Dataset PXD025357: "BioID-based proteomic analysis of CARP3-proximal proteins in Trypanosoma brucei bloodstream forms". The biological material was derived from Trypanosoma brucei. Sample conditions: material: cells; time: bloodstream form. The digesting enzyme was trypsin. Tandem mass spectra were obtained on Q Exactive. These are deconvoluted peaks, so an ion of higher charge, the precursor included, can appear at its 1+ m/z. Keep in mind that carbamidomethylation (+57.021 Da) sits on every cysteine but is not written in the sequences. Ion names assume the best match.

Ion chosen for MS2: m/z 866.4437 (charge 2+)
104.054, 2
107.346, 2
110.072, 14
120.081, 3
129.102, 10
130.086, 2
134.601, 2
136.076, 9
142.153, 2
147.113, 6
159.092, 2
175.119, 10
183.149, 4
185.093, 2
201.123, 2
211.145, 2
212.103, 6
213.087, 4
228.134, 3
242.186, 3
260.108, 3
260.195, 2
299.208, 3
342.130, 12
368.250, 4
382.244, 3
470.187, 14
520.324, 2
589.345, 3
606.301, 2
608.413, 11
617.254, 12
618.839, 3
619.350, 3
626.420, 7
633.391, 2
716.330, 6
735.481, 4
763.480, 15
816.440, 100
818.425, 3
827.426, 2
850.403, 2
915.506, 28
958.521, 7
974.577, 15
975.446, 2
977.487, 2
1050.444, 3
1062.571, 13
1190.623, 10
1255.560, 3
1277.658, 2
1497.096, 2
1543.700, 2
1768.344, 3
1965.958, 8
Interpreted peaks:
mz,ion
175.119,y1 +R
606.301,y5
816.440,y7 +PL
915.506,y8 +V
1062.571,y9 +F
1190.623,y10 +Q
201.123,b2 +LS
183.149,internal PL-CO
185.093,internal SP
211.145,internal PL
213.087,internal PD
342.130,internal PDE
470.187,internal PDEQ
617.254,internal PDEQF
120.081,imm F
Proposed sequence: LSPDEQFVPLCTAVR
Confidence: confident, 99%
PTMs: only the fixed ones | Calculated monoisotopic mass: 1730.8662 Da | Precursor mass error: +3.9 ppm | Explained intensity: 54% | Bond coverage: 7 of 14 | Neutral mass: 1730.873 Da | Order not shown by the fragments: L1-S2, P3-E5, P9-L10, C11-V14